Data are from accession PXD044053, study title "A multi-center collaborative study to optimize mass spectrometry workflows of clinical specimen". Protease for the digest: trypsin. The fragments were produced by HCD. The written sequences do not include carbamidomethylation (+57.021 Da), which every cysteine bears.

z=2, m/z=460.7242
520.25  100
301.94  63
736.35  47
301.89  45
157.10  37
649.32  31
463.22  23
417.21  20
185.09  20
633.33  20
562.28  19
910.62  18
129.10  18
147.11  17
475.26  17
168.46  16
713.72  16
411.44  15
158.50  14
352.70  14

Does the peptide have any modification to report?
No, none.

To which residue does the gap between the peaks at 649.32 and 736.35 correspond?
The gap comes to 87.03. The residue that fits is serine (S), residue mass 87.03.

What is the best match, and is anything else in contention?
SPSSSSVGGR
P(correct): 99%

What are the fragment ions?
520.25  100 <unknown>
301.94  63 <unknown>
736.35  47 <y8>
301.89  45 <unknown>
157.10  37 <a2>
649.32  31 <y7>
463.22  23 <unknown>
417.21  20 <y9(2+)>
185.09  20 <b2>
633.33  20 <unknown>
562.28  19 <y6>
910.62  18 <unknown>
129.10  18 <unknown>
147.11  17 <unknown>
475.26  17 <y5>
168.46  16 <unknown>
713.72  16 <unknown>
411.44  15 <unknown>
158.50  14 <unknown>
352.70  14 <unknown>

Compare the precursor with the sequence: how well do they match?
The theoretical m/z is 460.7252, which gives an error of -2.3 ppm.

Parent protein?
Neuroendocrine convertase 1 (PCSK1, P29120), residues 645 to 654.